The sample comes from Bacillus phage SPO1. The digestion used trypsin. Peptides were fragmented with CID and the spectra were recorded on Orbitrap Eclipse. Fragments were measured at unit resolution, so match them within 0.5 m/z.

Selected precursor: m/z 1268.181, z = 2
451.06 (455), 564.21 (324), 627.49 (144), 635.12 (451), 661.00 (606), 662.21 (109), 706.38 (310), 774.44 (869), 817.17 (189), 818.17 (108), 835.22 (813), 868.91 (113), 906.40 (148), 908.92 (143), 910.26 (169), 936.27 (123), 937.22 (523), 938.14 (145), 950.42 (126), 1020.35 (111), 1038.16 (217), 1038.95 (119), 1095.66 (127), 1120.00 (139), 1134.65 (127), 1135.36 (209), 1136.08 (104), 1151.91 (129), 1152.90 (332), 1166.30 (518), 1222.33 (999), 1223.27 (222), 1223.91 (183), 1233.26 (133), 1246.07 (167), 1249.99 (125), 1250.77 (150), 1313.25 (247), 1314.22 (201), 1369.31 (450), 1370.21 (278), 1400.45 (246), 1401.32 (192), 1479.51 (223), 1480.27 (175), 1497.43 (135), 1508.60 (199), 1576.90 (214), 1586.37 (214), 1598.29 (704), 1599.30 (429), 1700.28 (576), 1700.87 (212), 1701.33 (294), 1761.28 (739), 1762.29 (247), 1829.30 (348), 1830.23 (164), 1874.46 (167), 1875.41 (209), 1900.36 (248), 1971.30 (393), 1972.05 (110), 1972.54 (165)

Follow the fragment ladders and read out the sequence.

For precursor m/z 1268.181 and charge 2+: neutral mass 2534.347 Da.

Stepping through the y ions from the C-terminus, beginning from water plus a proton (19.018):
y1 451.06: +432.04 = K(+304.21)
y2 564.21: +113.15 = L/I
y3 635.12: +70.91 = A
y4 706.38: +71.26 = A
y5 835.22: +128.84 = E
y6 950.42: +115.20 = D
y8 1135.36: +184.94 = a gap, perhaps A + N, or G + Q
y9 1222.33: +86.97 = S
y10 1369.31: +146.98 = F
y11 1497.43: +128.12 = Q
From the final y ion to the whole peptide (MH+): 1037.92 = an unassigned stretch

From the N-terminus, the b series, with one proton (1.007) as its origin:
b? 661.00: +659.99 = an unassigned stretch
b? 774.44: +113.44 = L/I
b? 937.22: +162.78 = Y
b? 1038.16: +100.94 = T
b? 1166.30: +128.14 = Q
b? 1313.25: +146.95 = F
b? 1400.45: +87.20 = S

Putting the steps together: <gap 659.99>LYTQFS<gap 184.94>DEAALK(+304.21). This is not a full sequence. L stands for leucine or isoleucine, which have the same mass.

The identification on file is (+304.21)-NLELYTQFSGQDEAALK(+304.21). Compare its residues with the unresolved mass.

The gap of 659.99 is (+304.21)-NLE, calculated 660.377.
The gap of 184.94 is GQ, calculated 185.080.
Its calculated mass is 2534.351 Da, and the precursor gives 2534.347.

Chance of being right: 99%
Assigned peaks:
| m/z | ion |
|---|---|
| 451.06 | y1 |
| 564.21 | y2 |
| 635.12 | y3 |
| 661.00 | b3 |
| 706.38 | y4 |
| 774.44 | b4 |
| 817.17 | y5-18 |
| 818.17 | y5-18+i |
| 835.22 | y5 |
| 937.22 | b5 |
| 938.14 | b5+i |
| 950.42 | y6 |
| 1020.35 | b6-18 |
| 1038.16 | b6 |
| 1135.36 | y8 |
| 1166.30 | b7 |
| 1222.33 | y9 |
| 1223.27 | y9+i |
| 1313.25 | b8 |
| 1314.22 | b8+i |
| 1369.31 | y10 |
| 1370.21 | y10+i |
| 1400.45 | b9 |
| 1401.32 | b9+i |
| 1479.51 | y11-18 |
| 1497.43 | y11 |